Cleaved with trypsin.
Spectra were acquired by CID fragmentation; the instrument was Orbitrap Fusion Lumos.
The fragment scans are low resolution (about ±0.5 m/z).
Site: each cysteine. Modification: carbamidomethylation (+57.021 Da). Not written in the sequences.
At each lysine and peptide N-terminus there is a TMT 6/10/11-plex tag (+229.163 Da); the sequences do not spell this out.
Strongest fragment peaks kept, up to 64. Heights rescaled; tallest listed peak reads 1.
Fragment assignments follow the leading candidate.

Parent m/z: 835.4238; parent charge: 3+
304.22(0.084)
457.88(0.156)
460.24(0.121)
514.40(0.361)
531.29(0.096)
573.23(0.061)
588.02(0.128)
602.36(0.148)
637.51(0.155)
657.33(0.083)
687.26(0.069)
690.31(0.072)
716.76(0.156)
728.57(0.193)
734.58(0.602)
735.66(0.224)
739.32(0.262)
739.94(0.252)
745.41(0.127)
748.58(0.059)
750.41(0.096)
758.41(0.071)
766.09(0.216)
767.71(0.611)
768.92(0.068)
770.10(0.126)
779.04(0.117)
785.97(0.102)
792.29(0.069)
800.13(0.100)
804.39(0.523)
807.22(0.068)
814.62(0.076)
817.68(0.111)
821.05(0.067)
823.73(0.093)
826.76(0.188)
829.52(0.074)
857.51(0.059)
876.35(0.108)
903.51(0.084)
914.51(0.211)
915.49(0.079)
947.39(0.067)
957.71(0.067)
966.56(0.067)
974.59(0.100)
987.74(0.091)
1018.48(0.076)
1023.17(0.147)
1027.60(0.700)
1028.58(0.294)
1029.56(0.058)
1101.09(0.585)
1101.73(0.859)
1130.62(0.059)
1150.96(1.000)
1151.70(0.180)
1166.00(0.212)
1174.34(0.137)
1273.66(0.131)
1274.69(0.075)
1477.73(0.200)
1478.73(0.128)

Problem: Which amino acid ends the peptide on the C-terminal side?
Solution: Tryptophan, i.e. W.

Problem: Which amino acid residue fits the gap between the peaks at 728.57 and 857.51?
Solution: The residue matching the gap of 128.94 is glutamate (E), residue mass 129.04.

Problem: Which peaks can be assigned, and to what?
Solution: y2 (304.22) | y3 (460.24) | y4 (531.29) | y5 (602.36) | y8 (903.51) | y9 (974.59) | y13 (1477.73) | y13^2 (739.32) | b5 (657.33) | b6 (728.57) | b7 (857.51) | b8 (914.51) | b8^2 (457.88) | b9 (1027.60) | b9^2 (514.40) | b13^2 (766.09) | b18^2 (987.74) | b19^2 (1023.17) | b20^2 (1101.09) | b21^2 (1150.96) | b9 iso1 (1028.58) | y13 iso1 (1478.73)

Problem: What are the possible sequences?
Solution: SLGVAAEGIPDQYADGEAARVW - 0.99

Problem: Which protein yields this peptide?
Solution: Glycine N-methyltransferase (Gnmt, P13255), residues 10 to 31.